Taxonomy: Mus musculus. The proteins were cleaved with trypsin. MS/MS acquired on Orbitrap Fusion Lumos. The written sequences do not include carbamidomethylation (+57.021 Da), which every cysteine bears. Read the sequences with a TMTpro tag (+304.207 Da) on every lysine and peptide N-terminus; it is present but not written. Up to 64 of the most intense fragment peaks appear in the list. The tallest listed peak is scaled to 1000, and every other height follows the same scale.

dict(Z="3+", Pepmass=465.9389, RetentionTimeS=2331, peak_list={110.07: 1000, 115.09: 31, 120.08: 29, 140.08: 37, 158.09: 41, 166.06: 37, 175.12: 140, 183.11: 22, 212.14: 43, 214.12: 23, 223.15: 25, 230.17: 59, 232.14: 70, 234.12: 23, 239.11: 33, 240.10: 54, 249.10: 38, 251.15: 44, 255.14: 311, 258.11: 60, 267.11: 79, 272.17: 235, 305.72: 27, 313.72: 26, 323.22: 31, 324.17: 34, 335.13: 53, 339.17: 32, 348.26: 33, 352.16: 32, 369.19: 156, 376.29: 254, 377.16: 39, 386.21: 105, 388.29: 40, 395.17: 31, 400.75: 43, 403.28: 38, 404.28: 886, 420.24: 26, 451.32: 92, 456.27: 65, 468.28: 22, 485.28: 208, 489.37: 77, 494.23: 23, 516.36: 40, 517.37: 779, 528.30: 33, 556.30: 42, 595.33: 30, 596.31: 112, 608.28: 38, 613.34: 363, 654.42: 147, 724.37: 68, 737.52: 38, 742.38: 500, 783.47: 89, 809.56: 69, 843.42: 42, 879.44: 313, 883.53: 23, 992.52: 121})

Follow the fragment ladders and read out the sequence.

For precursor m/z 465.9389 and charge 3+: neutral mass 1394.795 Da.

y ions: C-terminus first, starting mass water plus a proton (19.018):
y1 175.12: +156.10 = R
y2 272.17: +97.05 = P
y3 386.21: +114.04 = N
y4 485.28: +99.07 = V
y5 613.34: +128.06 = Q
y6 742.38: +129.04 = E
y7 879.44: +137.06 = H
y8 992.52: +113.08 = L/I
Last y -> MH+ (whole peptide): 403.28 = V with the terminal +304.21

The b-ion series, read from the N-terminus, with a start of 1.007 (one proton):
b1 404.28: +403.27 = V with the terminal +304.21
b2 517.37: +113.09 = L/I
b3 654.42: +137.05 = H
b4 783.47: +129.05 = E

Sequence matched: VIHEQVNPR (theoretical mass 1394.795 Da). The ladders do not distinguish L from I.

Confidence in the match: confident, 99%
Peak identities: 110.07 imm. H, 158.09 y1-NH3, 175.12 y1, 214.12 int. VN, 223.15 int. IH-CO, 239.11 int. HE-CO, 240.10 int. EQ-H2O, 249.10 int. HE-H2O, 251.15 int. IH, 255.14 y2-NH3, 258.11 int. EQ, 267.11 int. HE, 272.17 y2, 369.19 y3-NH3, 376.29 a1, 377.16 int. HEQ-H2O, 386.21 y3, 395.17 int. HEQ, 404.28 b1, 456.27 b5^2, 485.28 y4, 489.37 a2, 494.23 int. HEQV, 517.37 b2, 596.31 y5-NH3, 613.34 y5, 654.42 b3, 724.37 y6-H2O, 742.38 y6, 783.47 b4, 879.44 y7, 992.52 y8